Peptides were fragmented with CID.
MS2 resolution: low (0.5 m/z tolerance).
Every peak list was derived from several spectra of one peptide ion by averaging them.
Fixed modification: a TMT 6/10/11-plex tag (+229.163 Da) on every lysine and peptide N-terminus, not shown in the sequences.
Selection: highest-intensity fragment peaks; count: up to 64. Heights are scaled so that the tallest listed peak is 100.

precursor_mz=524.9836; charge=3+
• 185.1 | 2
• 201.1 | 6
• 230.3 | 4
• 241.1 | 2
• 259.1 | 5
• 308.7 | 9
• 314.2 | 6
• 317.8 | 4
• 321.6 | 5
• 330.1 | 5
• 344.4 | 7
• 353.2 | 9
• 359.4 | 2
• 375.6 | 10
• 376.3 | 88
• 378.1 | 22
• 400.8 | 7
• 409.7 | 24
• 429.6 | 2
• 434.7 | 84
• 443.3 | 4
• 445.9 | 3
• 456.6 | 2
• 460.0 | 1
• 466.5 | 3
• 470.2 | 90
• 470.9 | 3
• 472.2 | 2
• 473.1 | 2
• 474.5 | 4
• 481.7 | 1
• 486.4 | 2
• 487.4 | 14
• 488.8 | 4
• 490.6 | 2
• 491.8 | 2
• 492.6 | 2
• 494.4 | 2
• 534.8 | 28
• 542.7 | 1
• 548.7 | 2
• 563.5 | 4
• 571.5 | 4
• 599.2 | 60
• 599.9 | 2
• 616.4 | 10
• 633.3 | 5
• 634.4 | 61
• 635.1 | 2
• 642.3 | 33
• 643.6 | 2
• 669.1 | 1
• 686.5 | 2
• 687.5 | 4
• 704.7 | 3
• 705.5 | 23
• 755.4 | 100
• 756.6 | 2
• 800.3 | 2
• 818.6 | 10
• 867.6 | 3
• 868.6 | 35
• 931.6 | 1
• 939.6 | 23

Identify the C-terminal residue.
Lysine (K)

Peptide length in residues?
The peptide has 10 residues.

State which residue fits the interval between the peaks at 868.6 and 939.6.
The difference is 71.0, which corresponds to alanine (A), residue mass 71.0.

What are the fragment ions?
- 376.3: y1 +K
- 634.4: y3 +EE
- 317.8: y3(2+)
- 705.5: y4 +A
- 353.2: y4(2+)
- 818.6: y5 +L
- 409.7: y5(2+)
- 931.6: y6 +I
- 466.5: y6(2+)
- 571.5: b3 +LNN
- 642.3: b4 +A
- 755.4: b5 +I
- 378.1: b5(2+)
- 868.6: b6 +L
- 434.7: b6(2+)
- 939.6: b7 +A
- 470.2: b7(2+)
- 534.8: b8(2+) +E
- 599.2: b9(2+) +E
- 487.4: y2-H2O
- 687.5: y4-H2O
- 756.6: b5 iso1

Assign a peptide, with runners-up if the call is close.
LNNAILAEEK
Reliability: 99%